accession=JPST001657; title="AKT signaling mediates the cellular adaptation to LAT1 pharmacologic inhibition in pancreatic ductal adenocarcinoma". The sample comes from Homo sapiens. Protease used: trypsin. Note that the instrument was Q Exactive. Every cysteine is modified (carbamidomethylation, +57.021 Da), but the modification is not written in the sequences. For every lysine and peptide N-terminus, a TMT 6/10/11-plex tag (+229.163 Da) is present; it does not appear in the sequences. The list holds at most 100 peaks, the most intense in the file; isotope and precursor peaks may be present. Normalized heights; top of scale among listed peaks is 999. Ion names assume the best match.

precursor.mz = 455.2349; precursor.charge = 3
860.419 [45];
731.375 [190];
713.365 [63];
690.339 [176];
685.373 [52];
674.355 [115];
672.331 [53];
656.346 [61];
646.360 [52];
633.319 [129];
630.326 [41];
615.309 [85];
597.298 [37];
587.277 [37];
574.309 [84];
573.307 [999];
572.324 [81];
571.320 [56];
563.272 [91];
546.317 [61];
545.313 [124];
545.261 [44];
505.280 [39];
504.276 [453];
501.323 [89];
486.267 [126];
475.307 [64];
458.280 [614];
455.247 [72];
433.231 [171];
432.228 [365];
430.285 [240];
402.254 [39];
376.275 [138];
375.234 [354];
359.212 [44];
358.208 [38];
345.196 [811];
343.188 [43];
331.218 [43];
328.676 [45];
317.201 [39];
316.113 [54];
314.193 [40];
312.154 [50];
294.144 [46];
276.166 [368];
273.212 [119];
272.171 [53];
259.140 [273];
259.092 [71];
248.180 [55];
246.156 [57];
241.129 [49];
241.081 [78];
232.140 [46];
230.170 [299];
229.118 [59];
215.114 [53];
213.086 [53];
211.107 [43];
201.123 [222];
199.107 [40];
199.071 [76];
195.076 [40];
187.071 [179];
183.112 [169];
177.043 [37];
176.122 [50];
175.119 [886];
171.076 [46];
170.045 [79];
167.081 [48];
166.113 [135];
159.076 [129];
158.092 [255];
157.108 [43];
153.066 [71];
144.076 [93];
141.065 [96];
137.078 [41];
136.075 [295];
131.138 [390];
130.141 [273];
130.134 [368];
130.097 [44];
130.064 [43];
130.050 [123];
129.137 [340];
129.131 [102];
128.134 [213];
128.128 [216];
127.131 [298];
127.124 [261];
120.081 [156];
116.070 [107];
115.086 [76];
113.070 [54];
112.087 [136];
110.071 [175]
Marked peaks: y1 +R (175.119), y2 +T (276.166), y3 +V (375.234), y4 +E (504.276), y5 +E (633.319), y6 +G (690.339), b1 +D (345.196), b2 +L (458.280), b3 +D (573.307), b4 +T (674.355), b5 +G (731.375), b6 +E (860.419), y1-18 (157.108), y1-17 (158.092), y2-17 (259.140), y3-17 (358.208), y4-18 (486.267), y5-18 (615.309), y6-18 (672.331), b4-18 (656.346), b5-18 (713.365), a1 (317.201), a2 (430.285), a3 (545.313), a4 (646.360), internal-TG-18 (141.065), internal-TG (159.076), internal-VT-18 (183.112), internal-GE (187.071), internal-VT (201.123), internal-LD (229.118), internal-EE-18 (241.081), internal-EE (259.092), internal-GEE (316.113), imm. R-17 (112.087), tag ion (230.170), reporter ion (127.124), reporter ion (127.131), reporter ion (128.128), reporter ion (128.134), reporter ion (129.131), reporter ion (129.137), reporter ion (130.134), reporter ion (130.141), reporter ion (131.138), y1+i (176.122), y4+i (505.280), a3+i (546.317), b3+i (574.309)
Possible sequences:
#1 DLDTGEEVTR (confidence 0.99)
Chemical formula: C53[13C]4H95N14[15N]O23; Protein match: Tubulin--tyrosine ligase-like protein 12 (TTLL12, Q14166); Taxon: Homo sapiens; Precursor neutral mass: 1362.683 Da; Residues the ladder does not order: none